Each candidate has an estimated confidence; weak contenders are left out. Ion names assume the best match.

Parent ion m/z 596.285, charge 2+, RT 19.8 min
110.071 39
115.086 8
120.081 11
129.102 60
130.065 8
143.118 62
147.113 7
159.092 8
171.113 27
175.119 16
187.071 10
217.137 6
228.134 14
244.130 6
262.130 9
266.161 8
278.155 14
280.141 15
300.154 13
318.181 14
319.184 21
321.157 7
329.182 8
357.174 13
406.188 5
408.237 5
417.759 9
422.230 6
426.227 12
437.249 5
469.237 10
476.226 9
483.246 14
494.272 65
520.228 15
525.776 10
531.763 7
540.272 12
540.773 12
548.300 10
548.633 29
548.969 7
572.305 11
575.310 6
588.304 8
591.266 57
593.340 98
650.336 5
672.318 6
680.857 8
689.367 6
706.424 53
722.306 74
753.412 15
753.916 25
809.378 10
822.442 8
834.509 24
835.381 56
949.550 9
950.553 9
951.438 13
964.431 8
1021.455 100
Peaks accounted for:
m/z 143.12: a2
m/z 171.11: b2
m/z 175.12: y1
m/z 228.13: b3
m/z 300.15: int(GEL)
m/z 329.18: a4
m/z 357.17: b4
m/z 406.19: y3
m/z 520.23: y4
m/z 591.27: y5
m/z 722.31: y6
m/z 835.38: y7
m/z 964.43: y8
m/z 1021.46: y9
ID: AVGELMANQCR - 0.99
Mods: none; Monoisotopic mass: 1190.5536 Da; Matched intensity: 37%; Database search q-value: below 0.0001; Protein match: DNA-directed RNA polymerase subunit beta (rpoB, B2UQY2); Organism: Akkermansia muciniphila; Neutral mass: 1190.555 Da; Residues the ladder does not order: A1-V2, Q9-C10
Likely interfering peptide: AAHKQNWDKIVGVYR/3 at m/z 595.66, with b3 280.14, b4 408.24, y3 437.25, y4 494.27, y5 593.34, b6 650.34, y6 706.42, y8 949.55, b8 951.44

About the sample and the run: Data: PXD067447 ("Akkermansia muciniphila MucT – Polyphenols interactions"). This one is from Akkermansia muciniphila ATCC BAA-835. Sample details: strain: MucT (ATCC BAA-835); material: cells; medium: basal medium; treatment: vehicle control; time: 21 h. Protease for the digest: trypsin. Setup: Orbitrap Exploris 480, HCD.